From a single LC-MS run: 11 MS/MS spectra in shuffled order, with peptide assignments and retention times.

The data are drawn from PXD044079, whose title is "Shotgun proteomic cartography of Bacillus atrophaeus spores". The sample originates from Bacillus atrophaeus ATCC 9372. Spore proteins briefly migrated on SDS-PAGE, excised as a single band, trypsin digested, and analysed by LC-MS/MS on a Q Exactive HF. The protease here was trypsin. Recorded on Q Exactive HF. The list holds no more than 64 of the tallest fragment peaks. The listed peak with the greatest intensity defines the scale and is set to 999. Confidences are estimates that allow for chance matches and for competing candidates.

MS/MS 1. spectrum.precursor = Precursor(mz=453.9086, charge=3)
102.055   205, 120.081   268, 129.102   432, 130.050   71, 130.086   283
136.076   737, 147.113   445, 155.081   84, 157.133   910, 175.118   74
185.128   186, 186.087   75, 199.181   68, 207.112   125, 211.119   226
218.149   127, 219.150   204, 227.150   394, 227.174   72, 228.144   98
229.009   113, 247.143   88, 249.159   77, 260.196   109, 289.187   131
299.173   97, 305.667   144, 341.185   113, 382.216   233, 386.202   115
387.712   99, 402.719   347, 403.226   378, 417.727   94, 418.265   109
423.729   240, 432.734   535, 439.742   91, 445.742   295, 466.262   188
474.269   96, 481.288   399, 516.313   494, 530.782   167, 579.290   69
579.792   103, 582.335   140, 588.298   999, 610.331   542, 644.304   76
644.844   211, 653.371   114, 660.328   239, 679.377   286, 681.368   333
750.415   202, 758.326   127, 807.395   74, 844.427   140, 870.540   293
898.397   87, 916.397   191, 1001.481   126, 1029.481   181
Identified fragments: y1 +K 147.113, y2 +L 260.196, y4 +GT 418.265, y8²⁺ 466.262, y9²⁺ +E 530.782, y10²⁺ +D 588.298, y11²⁺ +L 644.844, b2 +AL 185.128, y1-H2O 129.102, y1-NH3 130.086, y10-H2O²⁺ 579.290, b6-NH3²⁺ 341.185, a2 157.133, immonium E 102.055
Sequence: ALDELREDGTLK
Estimated probability: 99%
Likely interfering peptide: ARPGVEAYLNAAK [z=3] - y2 218.149, b2 228.144, y3 289.187, b4 382.216, y4 403.226, b5 481.288, y5 516.313, b6 610.331, y6 679.377, b7 681.368, y7 750.415, b8 844.427
RT (min): 56.5

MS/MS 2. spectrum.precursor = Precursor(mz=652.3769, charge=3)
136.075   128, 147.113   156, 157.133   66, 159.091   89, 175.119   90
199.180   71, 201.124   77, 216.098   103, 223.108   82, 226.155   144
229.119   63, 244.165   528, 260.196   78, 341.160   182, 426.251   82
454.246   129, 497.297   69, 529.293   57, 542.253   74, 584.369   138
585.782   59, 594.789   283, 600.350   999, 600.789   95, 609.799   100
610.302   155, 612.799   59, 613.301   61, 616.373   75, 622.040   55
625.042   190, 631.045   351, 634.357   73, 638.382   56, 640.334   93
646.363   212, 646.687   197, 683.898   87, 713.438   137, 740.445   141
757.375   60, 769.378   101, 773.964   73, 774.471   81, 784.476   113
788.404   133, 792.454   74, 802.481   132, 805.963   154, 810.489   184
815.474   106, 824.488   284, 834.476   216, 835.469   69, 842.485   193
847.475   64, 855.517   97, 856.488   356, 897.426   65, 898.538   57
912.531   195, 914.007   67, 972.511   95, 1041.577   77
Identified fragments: y1 +K 147.113, y2 +P 244.165, y8 898.538, y10²⁺ +IR 584.369, b6 788.404, b8²⁺ +IR 529.293, b10²⁺ +PL 634.357, b11²⁺ +V 683.898, b12²⁺ +I 740.445, b13²⁺ +M 805.963, b14²⁺ +T 856.488, y2-H2O 226.155, y7-NH3 784.476, b14-H2O²⁺ 847.475, precursor-CH4SO³⁺ 631.045, precursor-H2O³⁺ 646.363
Sequence: M(ox)LLREEIRPLVIMTPK
Estimated probability: 99%
RT (min): 86.8

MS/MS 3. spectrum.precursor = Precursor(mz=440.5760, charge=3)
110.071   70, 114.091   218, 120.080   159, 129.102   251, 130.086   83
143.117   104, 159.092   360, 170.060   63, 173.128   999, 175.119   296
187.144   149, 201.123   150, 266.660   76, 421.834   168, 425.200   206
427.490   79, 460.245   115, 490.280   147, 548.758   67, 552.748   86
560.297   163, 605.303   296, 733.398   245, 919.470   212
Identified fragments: y1 +R 175.119, y4 +AML 490.280, y5 +D 605.303, y6 +K 733.398, y7 +W 919.470, y7²⁺ 460.245, y9²⁺ +SL 560.297, b2 +SL 201.123, a2 173.128, immonium W 159.092
Sequence: SLSLWKDAMLR
Estimated probability: 99%
RT (min): 89.9

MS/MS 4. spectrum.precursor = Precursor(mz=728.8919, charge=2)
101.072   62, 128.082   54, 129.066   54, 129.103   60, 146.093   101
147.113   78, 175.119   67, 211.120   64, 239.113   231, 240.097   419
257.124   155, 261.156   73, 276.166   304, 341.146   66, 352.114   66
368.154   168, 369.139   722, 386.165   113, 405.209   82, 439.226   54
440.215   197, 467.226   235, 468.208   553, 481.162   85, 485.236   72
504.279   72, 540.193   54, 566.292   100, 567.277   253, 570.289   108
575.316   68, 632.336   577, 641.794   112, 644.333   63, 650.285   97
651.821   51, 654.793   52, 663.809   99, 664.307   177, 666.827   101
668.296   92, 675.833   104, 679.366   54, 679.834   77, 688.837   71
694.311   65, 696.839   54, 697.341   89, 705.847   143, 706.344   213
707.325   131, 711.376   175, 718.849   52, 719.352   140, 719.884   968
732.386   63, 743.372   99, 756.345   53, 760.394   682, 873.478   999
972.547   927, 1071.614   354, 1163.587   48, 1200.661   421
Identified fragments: y1 +R 175.119, y2 +T 276.166, y3 +E 405.209, y4 +V 504.279, y5 +A 575.316, y6 +G 632.336, y7 +Q 760.394, y8 +I 873.478, y9 +V 972.547, y10 +V 1071.614, y11 +E 1200.661, b2 +QQ 257.124, b3 +E 386.165, b4 +V 485.236, y7-NH3 743.372, b2-H2O 239.113, b2-NH3 240.097, b3-H2O 368.154, b3-NH3 369.139, b4-H2O 467.226, b4-NH3 468.208, b5-H2O 566.292, b5-NH3 567.277, a1 101.072, precursor-H2O²⁺ 719.884, internal-GA 129.066
Sequence: QQEVVIQGAVETR
Estimated probability: 99%
RT (min): 59.0

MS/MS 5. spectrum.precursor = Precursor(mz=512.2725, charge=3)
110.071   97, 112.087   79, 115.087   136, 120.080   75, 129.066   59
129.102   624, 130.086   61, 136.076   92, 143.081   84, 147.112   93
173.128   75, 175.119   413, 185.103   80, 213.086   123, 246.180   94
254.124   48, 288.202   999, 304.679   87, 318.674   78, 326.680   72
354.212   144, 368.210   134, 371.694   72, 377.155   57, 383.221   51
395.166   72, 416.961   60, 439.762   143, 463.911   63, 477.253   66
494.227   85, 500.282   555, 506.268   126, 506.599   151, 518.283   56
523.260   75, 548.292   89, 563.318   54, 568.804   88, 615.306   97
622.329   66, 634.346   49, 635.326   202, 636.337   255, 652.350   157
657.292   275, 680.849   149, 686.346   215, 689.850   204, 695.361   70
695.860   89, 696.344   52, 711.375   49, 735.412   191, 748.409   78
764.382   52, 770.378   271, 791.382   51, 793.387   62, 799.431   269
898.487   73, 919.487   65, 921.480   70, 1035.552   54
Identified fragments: y1 +R 175.119, y5 652.350, y5²⁺ 326.680, y6²⁺ +L 383.221, y7²⁺ +L 439.762, y9²⁺ +EE 568.804, b2 +GA 129.066, b6 657.292, b7 +L 770.378, b12²⁺ 680.849, y3-NH3 477.253, y4-NH3 548.292, y5-H2O 634.346, y5-NH3 635.326, y6-NH3 748.409, y11-NH3²⁺ 695.361, precursor-H2O³⁺ 506.268, precursor-NH3³⁺ 506.599, immonium R-NH3 112.087, immonium Y 136.076, y11-NH3²⁺ M+1 695.860
Sequence: GANREELLSAYRR
Estimated probability: 99%
RT (min): 41.7

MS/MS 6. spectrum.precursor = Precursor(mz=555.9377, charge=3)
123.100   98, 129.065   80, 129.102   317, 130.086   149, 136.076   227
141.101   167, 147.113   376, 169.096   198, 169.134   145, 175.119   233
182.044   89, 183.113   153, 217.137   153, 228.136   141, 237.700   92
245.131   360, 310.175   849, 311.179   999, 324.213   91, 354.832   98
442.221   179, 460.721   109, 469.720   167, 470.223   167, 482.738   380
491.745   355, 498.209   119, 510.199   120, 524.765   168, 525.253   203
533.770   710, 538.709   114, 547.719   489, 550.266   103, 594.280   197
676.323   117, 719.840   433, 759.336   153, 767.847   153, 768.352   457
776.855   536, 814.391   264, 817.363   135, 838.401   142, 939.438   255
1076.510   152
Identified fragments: y1 +K 147.113, y6 838.401, y7 +T 939.438, y7²⁺ 470.223, y8 +H 1076.510, y10²⁺ +FQ 676.323, y11²⁺ +S 719.840, y12²⁺ +N 776.855, b2 +IN 228.136, y1-H2O 129.102, y1-NH3 130.086, y9-NH3²⁺ 594.280, y12-H2O²⁺ 767.847, y12-NH3²⁺ 768.352, precursor-NH3³⁺ 550.266, immonium Y 136.076
Sequence: INSFQHTEYNREK
Estimated probability: 99%
RT (min): 25.0

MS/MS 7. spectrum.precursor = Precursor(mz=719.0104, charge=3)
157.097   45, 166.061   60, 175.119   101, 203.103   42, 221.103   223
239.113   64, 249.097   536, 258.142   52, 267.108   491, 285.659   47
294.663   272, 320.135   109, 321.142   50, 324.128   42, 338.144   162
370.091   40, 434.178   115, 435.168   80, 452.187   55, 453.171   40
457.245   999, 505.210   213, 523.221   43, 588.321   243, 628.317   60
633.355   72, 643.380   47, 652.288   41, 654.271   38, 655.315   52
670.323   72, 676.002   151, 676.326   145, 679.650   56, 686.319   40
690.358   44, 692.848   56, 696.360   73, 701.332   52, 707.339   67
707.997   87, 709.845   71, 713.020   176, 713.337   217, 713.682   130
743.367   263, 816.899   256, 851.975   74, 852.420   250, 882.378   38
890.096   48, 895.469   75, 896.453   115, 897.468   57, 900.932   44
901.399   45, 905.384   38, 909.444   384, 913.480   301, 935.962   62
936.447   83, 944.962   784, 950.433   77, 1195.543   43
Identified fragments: y1 +R 175.119, y4 +QRE 588.321, y4²⁺ 294.663, y7 +PID 913.480, y7²⁺ 457.245, y10²⁺ +LND 628.317, y11²⁺ +E 692.848, y12²⁺ +T 743.367, y13²⁺ +F 816.899, y14²⁺ +A 852.420, y15²⁺ +N 909.444, y16²⁺ +A 944.962, b2 +EH 267.108, b3 +A 338.144, b4 +N 452.187, b5 +A 523.221, y4-H2O²⁺ 285.659, y5-NH3 686.319, y7-H2O 895.469, y7-NH3 896.453, y15-NH3²⁺ 900.932, y16-H2O²⁺ 935.962, y16-NH3²⁺ 936.447, b2-H2O 249.097, b3-H2O 320.135, b4-H2O 434.178, b4-NH3 435.168, b5-H2O 505.210, b6-H2O 652.288, b8-H2O 882.378, a2 239.113, precursor-NH3³⁺ 713.337
Sequence: EHANAFTELNDPIDQRER
Estimated probability: 99%
RT (min): 65.1

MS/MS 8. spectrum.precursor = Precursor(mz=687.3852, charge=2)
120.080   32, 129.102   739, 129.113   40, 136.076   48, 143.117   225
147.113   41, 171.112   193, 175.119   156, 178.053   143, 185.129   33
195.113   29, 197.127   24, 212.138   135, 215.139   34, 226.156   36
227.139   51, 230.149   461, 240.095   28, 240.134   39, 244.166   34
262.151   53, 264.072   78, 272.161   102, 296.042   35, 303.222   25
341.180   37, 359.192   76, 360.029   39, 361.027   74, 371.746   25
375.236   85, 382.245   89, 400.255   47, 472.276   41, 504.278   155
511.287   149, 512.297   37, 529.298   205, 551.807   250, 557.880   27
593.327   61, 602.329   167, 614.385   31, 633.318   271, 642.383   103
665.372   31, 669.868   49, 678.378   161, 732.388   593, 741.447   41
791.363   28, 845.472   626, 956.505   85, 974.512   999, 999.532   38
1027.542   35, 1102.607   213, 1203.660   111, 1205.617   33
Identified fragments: y1 +R 175.119, y2 +S 262.151, y3 +I 375.236, y4 +E 504.278, y5 +E 633.318, y6 +V 732.388, y7 +I 845.472, y8 +E 974.512, y9 +K 1102.607, y9²⁺ 551.807, y10 +T 1203.660, y10²⁺ 602.329, b2 +GL 171.112, b3 +T 272.161, b4 +K 400.255, b5 +E 529.298, b6 +I 642.383, b7 +V 741.447, b9 +EE 999.532, y8-H2O 956.505, y10-H2O²⁺ 593.327, b4-H2O 382.245, b5-H2O 511.287, a2 143.117, a3 244.166, a6 614.385, precursor-H2O²⁺ 678.378, internal-LT-H2O 197.127, internal-TK-H2O 212.138, internal-LT 215.139, internal-TK 230.149, internal-TKE-H2O 341.180, internal-TKE 359.192, internal-LTKE 472.276, immonium R 129.113
Sequence: GLTKEIVEEISR
Estimated probability: 99%
RT (min): 77.5

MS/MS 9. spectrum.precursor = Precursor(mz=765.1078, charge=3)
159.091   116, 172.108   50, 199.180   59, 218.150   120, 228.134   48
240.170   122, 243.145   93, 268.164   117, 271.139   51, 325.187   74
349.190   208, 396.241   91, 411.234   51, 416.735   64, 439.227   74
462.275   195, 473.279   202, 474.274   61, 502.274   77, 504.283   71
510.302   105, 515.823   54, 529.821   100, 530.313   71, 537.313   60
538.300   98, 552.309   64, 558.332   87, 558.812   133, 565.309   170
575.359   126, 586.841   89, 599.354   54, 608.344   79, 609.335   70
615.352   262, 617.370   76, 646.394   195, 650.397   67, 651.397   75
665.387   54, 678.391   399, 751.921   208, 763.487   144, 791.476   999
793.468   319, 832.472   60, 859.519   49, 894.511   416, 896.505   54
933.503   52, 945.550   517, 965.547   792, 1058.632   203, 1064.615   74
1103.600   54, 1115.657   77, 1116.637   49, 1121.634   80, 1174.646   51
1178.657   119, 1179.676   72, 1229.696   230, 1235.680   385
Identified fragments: y2 +AK 218.150, y3 +M 349.190, y4 +L 462.275, y5 +L 575.359, y6 +A 646.394, y7 +F 793.468, y8 +T 894.511, y9 +A 965.547, y10 +V 1064.615, y11 +G 1121.634, y12 +G 1178.657, y13 +G 1235.680, y16²⁺ +PGI 751.921, b5 565.309, b6 +I 678.391, b7 +I 791.476, b7²⁺ 396.241, b9 +PG 945.550, b9²⁺ 473.279, b10 +I 1058.632, b10²⁺ 529.821, b11 +G 1115.657, b11²⁺ 558.332, b12²⁺ +G 586.841, b13 +G 1229.696, b13²⁺ 615.352, y9-H2O²⁺ 474.274, y13-H2O²⁺ 609.335, a5 537.313, a6 650.397, internal-GIG 228.134, internal-IPG 268.164, internal-GGGV 271.139, internal-PGIG 325.187, internal-PGIGGG 439.227
Sequence: KGEHIIIPGIGGGVATFALLMAK
Estimated probability: 99%
RT (min): 113.2

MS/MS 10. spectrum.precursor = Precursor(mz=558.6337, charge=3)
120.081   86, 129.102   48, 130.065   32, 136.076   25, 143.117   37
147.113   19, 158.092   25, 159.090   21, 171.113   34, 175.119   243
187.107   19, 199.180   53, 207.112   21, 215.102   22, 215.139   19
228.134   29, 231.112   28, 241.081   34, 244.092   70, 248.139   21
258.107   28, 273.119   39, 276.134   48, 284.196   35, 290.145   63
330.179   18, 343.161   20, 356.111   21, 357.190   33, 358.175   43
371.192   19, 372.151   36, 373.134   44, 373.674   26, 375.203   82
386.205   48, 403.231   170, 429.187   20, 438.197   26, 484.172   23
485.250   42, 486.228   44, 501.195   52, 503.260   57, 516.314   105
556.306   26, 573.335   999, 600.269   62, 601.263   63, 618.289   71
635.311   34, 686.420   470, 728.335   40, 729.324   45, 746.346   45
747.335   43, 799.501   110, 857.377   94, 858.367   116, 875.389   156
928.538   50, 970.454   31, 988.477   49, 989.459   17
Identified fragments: y1 +R 175.119, y2 +D 290.145, y3 +L 403.231, y4 +I 516.314, y5 +G 573.335, y6 +L 686.420, y7 +L 799.501, y8 +E 928.538, b2 +QF 276.134, b3 +V 375.203, b4 +Q 503.260, b5 +D 618.289, b6 +Q 746.346, b7 +E 875.389, b8 +L 988.477, y1-NH3 158.092, y2-NH3 273.119, y3-NH3 386.205, y5-NH3 556.306, b3-H2O 357.190, b3-NH3 358.175, b4-H2O 485.250, b5-NH3 601.263, b6-H2O 728.335, b6-NH3 729.324, b7-H2O 857.377, b7-NH3 858.367, b8-H2O 970.454, a2 248.139, internal-LG-CO 143.117, internal-LG 171.113, internal-VQ 228.134, internal-QD 244.092, internal-QE 258.107, internal-LLG 284.196, internal-VQD 343.161, internal-QEL 371.192, internal-QDQ 372.151, internal-DQE 373.134, internal-QDQE 501.195, immonium F 120.081
Sequence: QFVQDQELLGILDR
Estimated probability: 99%
RT (min): 112.9

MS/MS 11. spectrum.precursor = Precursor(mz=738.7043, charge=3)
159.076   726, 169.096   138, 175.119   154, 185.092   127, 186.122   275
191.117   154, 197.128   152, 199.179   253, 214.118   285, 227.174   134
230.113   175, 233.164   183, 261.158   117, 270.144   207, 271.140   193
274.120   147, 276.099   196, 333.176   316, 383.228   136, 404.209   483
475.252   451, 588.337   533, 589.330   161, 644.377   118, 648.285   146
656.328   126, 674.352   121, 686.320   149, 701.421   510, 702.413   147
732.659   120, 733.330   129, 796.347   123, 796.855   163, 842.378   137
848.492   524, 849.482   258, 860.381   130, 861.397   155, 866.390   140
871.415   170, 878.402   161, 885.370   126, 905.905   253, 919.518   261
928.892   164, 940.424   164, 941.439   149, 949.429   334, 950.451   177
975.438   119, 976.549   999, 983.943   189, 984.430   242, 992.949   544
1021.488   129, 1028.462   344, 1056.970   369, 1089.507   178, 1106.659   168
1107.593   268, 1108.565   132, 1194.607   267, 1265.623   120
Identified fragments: y3 +GEK 333.176, y4 +A 404.209, y5 +A 475.252, y6 +L 588.337, y7 +L 701.421, y8 +F 848.492, y9 +A 919.518, y10 +G 976.549, y11 +M 1107.593, y12 +S 1194.607, b6 674.352, b8 +GM(ox) 878.402, b2-H2O 169.096, b3-H2O 270.144, b4-H2O 383.228, b11-H2O 1089.507, internal-AAS 230.113, internal-GM(ox)A 276.099
Sequence: VSTIC(cam)IGM(ox)AASMGAFLLAAGEK
Estimated probability: 99%
RT (min): 117.2